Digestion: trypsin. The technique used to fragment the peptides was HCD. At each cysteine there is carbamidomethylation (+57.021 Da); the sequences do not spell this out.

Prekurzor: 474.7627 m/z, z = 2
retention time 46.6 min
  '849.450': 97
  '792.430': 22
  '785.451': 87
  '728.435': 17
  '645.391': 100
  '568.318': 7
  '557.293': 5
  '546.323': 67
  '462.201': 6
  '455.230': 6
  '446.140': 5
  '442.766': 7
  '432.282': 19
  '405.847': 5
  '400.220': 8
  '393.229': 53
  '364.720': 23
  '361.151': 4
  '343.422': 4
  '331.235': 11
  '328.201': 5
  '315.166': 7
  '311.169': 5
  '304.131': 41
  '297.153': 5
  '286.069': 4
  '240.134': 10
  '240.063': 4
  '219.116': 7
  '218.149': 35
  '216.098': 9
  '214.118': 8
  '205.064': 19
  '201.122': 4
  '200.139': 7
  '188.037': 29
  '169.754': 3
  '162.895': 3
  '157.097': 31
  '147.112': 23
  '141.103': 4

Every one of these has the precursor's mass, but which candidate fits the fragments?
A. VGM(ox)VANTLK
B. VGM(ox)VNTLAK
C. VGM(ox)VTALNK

The peptide is VGM(ox)VNTLAK (B). The number of matched b and y ions is 7 for A, 10 for B and 7 for C.

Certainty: 99%
Fragment matches: 147.11 = y1, 218.15 = y2, 331.24 = y3, 432.28 = y4, 546.32 = y5, 645.39 = y6, 792.43 = y7, 849.45 = y8, 157.10 = b2, 304.13 = b3, 200.14 = y2-H2O, 201.12 = y2-NH3, 785.45 = y8-CH4SO, 240.13 = b3-CH4SO, 442.77 = parent-CH4SO++, 205.06 = int GM(ox), 214.12 = int VN, 216.10 = int NT, 297.15 = int VNT-H2O, 315.17 = int VNT, 361.15 = int M(ox)VN, 400.22 = int NTLA, 462.20 = int M(ox)VNT